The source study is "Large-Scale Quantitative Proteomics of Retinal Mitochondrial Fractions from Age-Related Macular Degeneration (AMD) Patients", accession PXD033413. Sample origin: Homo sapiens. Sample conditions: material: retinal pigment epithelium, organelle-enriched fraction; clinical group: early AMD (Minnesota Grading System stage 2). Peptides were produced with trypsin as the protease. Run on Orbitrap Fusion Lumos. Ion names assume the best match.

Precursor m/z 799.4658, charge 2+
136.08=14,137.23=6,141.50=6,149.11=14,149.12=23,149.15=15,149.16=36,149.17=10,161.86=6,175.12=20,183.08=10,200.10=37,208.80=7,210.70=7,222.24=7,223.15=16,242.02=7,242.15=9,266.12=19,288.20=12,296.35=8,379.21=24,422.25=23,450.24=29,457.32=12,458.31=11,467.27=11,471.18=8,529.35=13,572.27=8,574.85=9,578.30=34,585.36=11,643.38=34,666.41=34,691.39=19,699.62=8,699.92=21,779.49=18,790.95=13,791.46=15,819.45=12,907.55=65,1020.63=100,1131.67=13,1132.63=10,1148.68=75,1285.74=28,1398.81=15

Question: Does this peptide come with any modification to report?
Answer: Negative.

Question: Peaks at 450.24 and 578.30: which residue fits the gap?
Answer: The two peaks differ by 128.06; this matches glutamine (Q), residue mass 128.06.

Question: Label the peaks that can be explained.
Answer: 175.12 y1+ | 288.20 y2+ | 458.31 y4+ | 529.35 y5+ | 666.41 y6+ | 779.49 y7+ | 907.55 y8+ | 1020.63 y9+ | 1148.68 y10+ | 574.85 y10++ | 1285.74 y11+ | 643.38 y11++ | 1398.81 y12+ | 699.92 y12++ | 200.10 b2+ | 450.24 b4+ | 578.30 b5+ | 691.39 b6+ | 819.45 b7+ | 1131.67 y10-NH3+ | 183.08 b2-NH3+ | 422.25 a4+ | 791.46 a7+ | 790.95 parent-NH3++ | 242.15 int(QL) | 266.12 int(HQ) | 379.21 int(QLH)

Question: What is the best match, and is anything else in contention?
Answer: AQLHQLQLHAAVLR [99%]

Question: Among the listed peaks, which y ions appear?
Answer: y1, y2, y4, y5, y6, y7, y8, y9, y10, y11 and y12.

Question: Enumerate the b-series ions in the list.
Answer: b2, b4, b5, b6 and b7.